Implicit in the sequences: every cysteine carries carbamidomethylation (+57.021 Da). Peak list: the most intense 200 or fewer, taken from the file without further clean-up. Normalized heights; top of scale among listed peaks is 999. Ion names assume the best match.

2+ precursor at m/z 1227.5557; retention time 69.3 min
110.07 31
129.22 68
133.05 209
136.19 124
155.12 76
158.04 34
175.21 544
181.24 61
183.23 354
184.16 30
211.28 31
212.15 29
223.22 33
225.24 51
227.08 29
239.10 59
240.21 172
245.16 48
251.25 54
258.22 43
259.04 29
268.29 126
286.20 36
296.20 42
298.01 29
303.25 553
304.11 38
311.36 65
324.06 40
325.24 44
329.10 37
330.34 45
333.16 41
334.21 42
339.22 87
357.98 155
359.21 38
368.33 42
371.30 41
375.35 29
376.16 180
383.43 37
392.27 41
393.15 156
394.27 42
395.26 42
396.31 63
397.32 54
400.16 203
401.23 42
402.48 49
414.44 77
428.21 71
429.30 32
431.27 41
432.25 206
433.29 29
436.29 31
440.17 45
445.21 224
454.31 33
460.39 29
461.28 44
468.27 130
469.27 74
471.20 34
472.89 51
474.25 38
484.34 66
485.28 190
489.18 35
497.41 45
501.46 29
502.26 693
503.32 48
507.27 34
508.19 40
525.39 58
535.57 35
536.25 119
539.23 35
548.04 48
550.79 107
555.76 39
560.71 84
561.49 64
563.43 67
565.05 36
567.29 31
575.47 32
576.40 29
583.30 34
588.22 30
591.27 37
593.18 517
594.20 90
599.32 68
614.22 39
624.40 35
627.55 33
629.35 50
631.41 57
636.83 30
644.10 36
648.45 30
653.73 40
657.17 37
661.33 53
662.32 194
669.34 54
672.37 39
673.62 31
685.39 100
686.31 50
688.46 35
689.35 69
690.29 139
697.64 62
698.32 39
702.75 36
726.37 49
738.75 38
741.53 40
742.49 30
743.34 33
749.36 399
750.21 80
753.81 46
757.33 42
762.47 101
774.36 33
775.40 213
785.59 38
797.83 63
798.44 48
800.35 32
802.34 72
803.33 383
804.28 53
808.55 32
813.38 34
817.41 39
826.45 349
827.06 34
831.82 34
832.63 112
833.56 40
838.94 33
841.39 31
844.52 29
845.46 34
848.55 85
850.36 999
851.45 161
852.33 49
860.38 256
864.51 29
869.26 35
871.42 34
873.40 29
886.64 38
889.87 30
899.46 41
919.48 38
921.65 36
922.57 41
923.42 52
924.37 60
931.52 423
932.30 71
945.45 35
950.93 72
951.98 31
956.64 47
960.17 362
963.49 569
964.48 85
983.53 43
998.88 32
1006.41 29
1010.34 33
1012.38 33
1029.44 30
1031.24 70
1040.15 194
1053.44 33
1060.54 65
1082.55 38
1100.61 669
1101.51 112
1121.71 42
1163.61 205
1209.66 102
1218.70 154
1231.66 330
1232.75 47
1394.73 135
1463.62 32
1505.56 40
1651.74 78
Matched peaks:
110.07: immonium H
136.19: immonium Y
158.04: y1-NH3
175.21: y1
286.20: y2-NH3
303.25: y2
376.16: b3
432.25: y3
433.29: y3 13C
508.19: a4
536.25: b4
593.18: b5
594.20: b5 13C
662.32: y5
690.29: b6
749.36: y6
750.21: y6 13C
762.47: y12++
775.40: a7
803.33: b7
804.28: b7 13C
826.45: y14++
850.36: y7
851.45: y7 13C
860.38: b8
931.52: y16++ or b9
945.45: y8-H2O
960.17: y17++
963.49: y8
964.48: y8 13C
1040.15: y18++
1082.55: y9-H2O
1100.61: y9
1101.51: y9 13C
1218.70: p-H2O++
1231.66: y10
1232.75: y10 13C
1394.73: y11
1651.74: y14
Peptide: [Gln->pyro-Glu]-QTYCGPIGAEYMHITSTEEKR
Confidence in the match: 0.99
PTMs: cyclisation to pyroglutamate on the N-terminus
Calculated mass: 2453.0991 Da
Precursor mass error: -0.9 ppm
Backbone bonds with an ion: 17 of 20
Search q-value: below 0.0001
Residues whose order the peaks leave open: Q1-Y3, T17-E18

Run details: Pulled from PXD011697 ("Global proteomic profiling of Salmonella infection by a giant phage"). Organism: Salmonella phage SPN3US. Experimental condition: material: cells; medium: M9CA medium with glucose. The digesting enzyme was trypsin. Tandem mass spectra were obtained on Orbitrap Fusion Lumos. Fragment masses are of low resolution, good to about 0.5 m/z.